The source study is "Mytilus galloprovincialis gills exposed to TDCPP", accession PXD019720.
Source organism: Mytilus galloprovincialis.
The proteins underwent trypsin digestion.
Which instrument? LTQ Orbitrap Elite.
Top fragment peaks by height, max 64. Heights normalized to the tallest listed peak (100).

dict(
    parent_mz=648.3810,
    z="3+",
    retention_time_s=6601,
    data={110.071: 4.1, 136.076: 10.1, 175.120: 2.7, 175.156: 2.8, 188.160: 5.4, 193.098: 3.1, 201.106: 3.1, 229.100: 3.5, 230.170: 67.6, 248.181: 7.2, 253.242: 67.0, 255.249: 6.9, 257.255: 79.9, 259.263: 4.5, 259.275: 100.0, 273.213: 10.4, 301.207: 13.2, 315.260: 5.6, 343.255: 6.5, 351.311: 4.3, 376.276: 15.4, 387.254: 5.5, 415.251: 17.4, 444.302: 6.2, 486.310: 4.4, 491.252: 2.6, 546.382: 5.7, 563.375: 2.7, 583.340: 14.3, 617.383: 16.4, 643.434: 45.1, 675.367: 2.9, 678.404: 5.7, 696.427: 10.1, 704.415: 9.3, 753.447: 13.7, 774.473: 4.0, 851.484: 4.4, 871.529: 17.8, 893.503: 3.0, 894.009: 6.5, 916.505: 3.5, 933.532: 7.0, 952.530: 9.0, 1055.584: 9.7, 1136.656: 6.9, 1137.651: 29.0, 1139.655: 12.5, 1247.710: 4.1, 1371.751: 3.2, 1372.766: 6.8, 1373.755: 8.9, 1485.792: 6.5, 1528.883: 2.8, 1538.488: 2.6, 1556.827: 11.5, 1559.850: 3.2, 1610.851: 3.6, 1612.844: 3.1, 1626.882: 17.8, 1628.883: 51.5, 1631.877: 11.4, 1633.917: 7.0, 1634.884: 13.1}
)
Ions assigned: y1 +K(tmt) (376.276), y3 +GL (546.382), y4 +P (643.434), y5 +M (774.473), y6 +P (871.529), y9 +GYR (1247.710), y12 +PAL (1528.883), b1 +(tmt)-A (301.207), b2 +N (415.251), b4 +PA (583.340), b5 +L (696.427), b6 +G (753.447), b7 +Y (916.505), b8-NH3 (1055.584), a1 (273.213), a2 (387.254), immonium Y (136.076), intact tag (230.170)
Proposed sequence: (tmt)-ANPALGYRPMPGLK(tmt)
P(correct): 99%
Chemical formula: C83[13C]8H149N21[15N]2O21S | Calculated monoisotopic mass: 1942.1228 Da | Explained intensity: 32% | Bond coverage: 11 of 13 | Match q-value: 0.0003 | Source protein: Sodium/potassium-transporting ATPase subunit beta (MGAL_10B069418, A0A8B6G2E0) | Position in protein: 81-94 | Species: Mytilus galloprovincialis | Precursor neutral mass: 1942.121 Da